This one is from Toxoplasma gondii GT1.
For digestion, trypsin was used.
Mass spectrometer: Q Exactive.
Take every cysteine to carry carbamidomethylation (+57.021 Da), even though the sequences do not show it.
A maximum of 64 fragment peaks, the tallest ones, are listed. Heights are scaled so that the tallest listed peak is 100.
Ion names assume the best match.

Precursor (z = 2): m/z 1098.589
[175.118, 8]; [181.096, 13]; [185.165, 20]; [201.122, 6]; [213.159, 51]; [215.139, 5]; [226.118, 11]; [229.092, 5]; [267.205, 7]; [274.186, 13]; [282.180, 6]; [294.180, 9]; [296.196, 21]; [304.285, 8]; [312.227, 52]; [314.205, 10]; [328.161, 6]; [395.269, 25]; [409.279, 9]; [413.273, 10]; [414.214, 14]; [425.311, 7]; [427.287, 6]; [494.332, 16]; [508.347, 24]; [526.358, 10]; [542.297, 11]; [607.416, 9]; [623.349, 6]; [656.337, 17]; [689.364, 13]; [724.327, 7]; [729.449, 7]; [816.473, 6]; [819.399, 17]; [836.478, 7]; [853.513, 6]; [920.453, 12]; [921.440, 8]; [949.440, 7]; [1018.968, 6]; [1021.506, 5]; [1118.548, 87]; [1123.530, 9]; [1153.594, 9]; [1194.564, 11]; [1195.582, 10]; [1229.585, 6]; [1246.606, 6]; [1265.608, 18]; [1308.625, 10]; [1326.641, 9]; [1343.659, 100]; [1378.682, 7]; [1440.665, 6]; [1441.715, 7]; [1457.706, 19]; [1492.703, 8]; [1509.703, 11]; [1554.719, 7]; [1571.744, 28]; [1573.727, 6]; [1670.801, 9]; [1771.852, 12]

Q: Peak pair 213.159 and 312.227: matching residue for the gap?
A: For a gap of 99.068, the match is valine (V), with residue mass 99.068.

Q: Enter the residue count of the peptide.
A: 19 residues long.

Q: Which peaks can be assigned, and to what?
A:
| m/z | ion |
|---|---|
| 294.180 | y2 |
| 542.297 | y4 |
| 656.337 | y5 |
| 819.399 | y6 |
| 920.453 | y7 |
| 1021.506 | y8 |
| 1118.548 | y9 |
| 1246.606 | y10 |
| 1343.659 | y11 |
| 1457.706 | y12 |
| 1571.744 | y13 |
| 1670.801 | y14 |
| 1771.852 | y15 |
| 213.159 | b2 |
| 312.227 | b3 |
| 425.311 | b4 |
| 526.358 | b5 |
| 853.513 | b8 |
| 1229.585 | y10-NH3 |
| 1326.641 | y11-NH3 |
| 1440.665 | y12-NH3 |
| 1554.719 | y13-NH3 |
| 508.347 | b5-H2O |
| 607.416 | b6-H2O |
| 836.478 | b8-NH3 |
| 185.165 | a2 |
| 201.122 | internal TV |
| 215.139 | internal IT |
| 226.118 | internal PQ |
| 229.092 | internal NN |
| 296.196 | internal VIT-H2O |
| 314.205 | internal VIT |
| 328.161 | internal VNN |
| 413.273 | internal VITV |
| 427.287 | internal LVIT |
| 724.327 | internal PTTYNF |

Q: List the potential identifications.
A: VLVITVNNPQPTTYNFTFK - almost certain, 99%

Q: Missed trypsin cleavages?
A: Zero missed sites.

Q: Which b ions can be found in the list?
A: b2, b3, b4, b5 and b8.

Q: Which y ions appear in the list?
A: y2, y4, y5, y6, y7, y8, y9, y10, y11, y12, y13, y14 and y15.

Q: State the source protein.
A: Uncharacterized protein (TGGT1_249970, S7V0B0), residues 189 to 207.